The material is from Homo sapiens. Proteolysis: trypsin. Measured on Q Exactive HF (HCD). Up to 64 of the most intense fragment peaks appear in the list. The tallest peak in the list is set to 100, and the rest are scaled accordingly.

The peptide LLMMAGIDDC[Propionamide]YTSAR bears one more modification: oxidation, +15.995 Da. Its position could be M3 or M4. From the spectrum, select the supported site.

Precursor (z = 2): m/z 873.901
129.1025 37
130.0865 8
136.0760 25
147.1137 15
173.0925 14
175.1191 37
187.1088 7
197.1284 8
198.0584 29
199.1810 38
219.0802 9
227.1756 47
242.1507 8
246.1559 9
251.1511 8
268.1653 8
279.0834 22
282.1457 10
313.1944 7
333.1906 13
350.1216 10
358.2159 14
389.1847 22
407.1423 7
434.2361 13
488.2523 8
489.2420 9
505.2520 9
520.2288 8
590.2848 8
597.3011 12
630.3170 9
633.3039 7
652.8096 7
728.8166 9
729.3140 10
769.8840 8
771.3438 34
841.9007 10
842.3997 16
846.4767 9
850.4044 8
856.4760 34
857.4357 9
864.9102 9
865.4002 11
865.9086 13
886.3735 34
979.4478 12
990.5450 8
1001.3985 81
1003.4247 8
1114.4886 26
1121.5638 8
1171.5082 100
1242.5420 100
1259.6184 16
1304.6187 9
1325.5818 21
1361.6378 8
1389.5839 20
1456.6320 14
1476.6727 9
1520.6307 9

M4 fits b3 at 358.2159 and y12 at 1389.5839; the alternative, M3, fails to. It sits on M4: LLMM[Oxidation]AGIDDC[Propionamide]YTSAR.

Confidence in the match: 0.90
Explained peaks:
- 175.1191: y1
- 246.1559: y2
- 333.1906: y3
- 434.2361: y4
- 597.3011: y5
- 771.3438: y6
- 886.3735: y7
- 1001.3985: y8
- 1114.4886: y9
- 1171.5082: y10
- 1242.5420: y11
- 1389.5839: y12
- 1520.6307: y13
- 227.1756: b2
- 358.2159: b3
- 505.2520: b4
- 633.3039: b6
- 1325.5818: y12-CH4SO
- 199.1810: a2
- 841.9007: precursor-CH4SO^2
- 219.0802: internal M[Oxidation]A
- 242.1507: internal AGI
- 279.0834: internal MM[Oxidation]
- 350.1216: internal MM[Oxidation]A
- 389.1847: internal M[Oxidation]AGI
- 407.1423: internal MM[Oxidation]AG
- 136.0760: immonium Y
- 842.3997: precursor-CH4SO^2 13C